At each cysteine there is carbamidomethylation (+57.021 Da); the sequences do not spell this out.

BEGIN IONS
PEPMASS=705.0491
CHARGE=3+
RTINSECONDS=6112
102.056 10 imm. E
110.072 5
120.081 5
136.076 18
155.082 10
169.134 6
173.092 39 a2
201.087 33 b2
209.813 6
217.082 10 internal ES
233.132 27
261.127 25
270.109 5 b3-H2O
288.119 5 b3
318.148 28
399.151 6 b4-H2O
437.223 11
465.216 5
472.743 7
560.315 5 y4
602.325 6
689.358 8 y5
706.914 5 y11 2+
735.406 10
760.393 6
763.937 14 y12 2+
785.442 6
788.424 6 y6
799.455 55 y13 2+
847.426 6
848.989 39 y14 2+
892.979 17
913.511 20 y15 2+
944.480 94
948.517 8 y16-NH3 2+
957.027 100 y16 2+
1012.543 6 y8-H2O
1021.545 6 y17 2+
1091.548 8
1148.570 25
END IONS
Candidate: AESEVANLRLELVEQERK
Match probability: 0.99
Modified residues: none
Error: +3.8 ppm
Intensity explained: 53%
Bonds covered: 10 of 17
Taxon: Homo sapiens
Observed mass: 2112.125 Da
Order not fixed by the main ion series: L8-L12, Q15-K18

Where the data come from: Species of origin: Homo sapiens. Sample conditions: material: stimulated saliva; extract: LysC and trypsin digest; method: nano-LC C18 reversed phase, Q Exactive HF, top12 DDA HCD. Digestion enzyme: trypsin. Note that fragmentation was by HCD.